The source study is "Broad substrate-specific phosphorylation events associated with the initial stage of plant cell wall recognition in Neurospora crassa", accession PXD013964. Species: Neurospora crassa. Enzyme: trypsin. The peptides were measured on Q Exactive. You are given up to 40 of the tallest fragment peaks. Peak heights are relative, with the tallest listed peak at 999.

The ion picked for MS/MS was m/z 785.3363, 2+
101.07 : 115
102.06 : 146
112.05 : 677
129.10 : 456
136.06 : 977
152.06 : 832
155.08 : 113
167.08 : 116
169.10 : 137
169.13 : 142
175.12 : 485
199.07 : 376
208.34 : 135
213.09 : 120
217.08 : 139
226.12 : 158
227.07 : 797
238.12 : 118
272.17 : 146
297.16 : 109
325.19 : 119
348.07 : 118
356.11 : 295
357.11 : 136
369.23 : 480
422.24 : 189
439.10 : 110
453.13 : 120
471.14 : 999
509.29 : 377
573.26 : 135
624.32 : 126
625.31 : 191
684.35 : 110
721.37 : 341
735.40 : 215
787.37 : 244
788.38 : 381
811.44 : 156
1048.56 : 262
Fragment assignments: 175.12 y(1), 787.37 b(7), 101.07 imm(Q)
Proposed peptide: KAMDRQGIAY[Phospho]T[Phospho]R
Posterior probability: 0.60
Competing matches: none found